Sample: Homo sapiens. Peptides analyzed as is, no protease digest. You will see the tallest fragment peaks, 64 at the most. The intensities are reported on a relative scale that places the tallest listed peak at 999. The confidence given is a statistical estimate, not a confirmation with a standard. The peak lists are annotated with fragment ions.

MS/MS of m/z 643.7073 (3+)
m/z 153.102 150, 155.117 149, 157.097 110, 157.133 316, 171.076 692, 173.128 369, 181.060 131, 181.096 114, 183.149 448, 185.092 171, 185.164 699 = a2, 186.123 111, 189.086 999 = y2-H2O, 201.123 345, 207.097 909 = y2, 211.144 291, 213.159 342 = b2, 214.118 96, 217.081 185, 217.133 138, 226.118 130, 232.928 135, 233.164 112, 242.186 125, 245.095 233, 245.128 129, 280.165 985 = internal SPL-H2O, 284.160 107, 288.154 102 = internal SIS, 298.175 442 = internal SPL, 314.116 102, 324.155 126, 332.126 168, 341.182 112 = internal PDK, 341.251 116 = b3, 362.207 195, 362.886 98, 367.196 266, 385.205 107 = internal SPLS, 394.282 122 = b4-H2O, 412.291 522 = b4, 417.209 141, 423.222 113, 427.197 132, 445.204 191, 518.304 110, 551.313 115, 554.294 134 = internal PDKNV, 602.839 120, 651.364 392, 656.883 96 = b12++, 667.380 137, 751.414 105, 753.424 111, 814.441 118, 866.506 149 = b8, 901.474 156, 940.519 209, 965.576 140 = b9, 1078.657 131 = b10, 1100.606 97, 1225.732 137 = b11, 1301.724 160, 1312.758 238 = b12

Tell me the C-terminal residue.
T, threonine.

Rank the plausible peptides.
VLKAPDKNVIFSPLSIST [confident, 99%]

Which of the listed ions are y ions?
y2.

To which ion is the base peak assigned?
That peak, m/z 189.086, is y2-H2O: the last 2 residues (ST), charge 1+ after loss of water.

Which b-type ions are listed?
b2, b3, b4, b8, b9, b10, b11 and b12.

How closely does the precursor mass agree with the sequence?
The m/z calculates to 643.7067, so the error is +0.9 ppm.